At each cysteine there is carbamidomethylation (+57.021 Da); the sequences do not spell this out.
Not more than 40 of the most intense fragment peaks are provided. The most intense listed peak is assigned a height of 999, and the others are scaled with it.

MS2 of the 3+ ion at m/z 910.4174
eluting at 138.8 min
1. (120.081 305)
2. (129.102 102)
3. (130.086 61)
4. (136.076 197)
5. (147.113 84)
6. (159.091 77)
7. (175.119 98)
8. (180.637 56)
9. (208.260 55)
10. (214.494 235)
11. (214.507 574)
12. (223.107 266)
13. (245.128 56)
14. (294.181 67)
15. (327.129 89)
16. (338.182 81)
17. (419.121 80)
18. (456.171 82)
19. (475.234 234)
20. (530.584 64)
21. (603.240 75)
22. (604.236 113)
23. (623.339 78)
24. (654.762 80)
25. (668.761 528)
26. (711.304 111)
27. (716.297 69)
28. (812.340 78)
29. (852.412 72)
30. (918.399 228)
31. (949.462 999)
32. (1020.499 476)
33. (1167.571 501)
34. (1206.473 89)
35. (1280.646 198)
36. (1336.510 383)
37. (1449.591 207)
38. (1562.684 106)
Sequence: MSDADREICEELLFAPDDQSLFK
Conf.: 0.90
PTMs: only the fixed ones
Formula: C117H181N29O42S2
Intensity explained: 67%
Bond coverage: 10 of 22
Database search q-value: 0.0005
Precursor neutral mass: 2728.230 Da
Residues the ladder does not order: M1-I8, C9-E10, D17-L21
Identified fragments:
120.081,immonium F
129.102,y1-H2O
130.086,y1-NH3
147.113,y1
294.181,y2
419.121,int(CEE)
456.171,int(PDDQ)
475.234,y8²⁺
604.236,b10²⁺
668.761,b11²⁺
716.297,b12-H2O²⁺
852.412,y7
918.399,b8
949.462,y8
1020.499,y9
1167.571,y10
1280.646,y11
1336.510,b11
1449.591,b12
1562.684,b13

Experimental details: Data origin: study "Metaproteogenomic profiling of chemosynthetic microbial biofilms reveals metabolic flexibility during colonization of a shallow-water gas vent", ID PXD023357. The sample: organism: microbial mat metagenome (Epsilon- and Gammaproteobacteria); material: filamentous microbial biofilm; setting: shallow-water marine gas vent, about 3 m depth; extract: total protein, Laemmli buffer and urea, in-gel trypsin digest; method: label-free nanoLC-MS/MS, C18, Q Exactive HF, data-dependent acquisition. Proteins were cut into peptides with trypsin.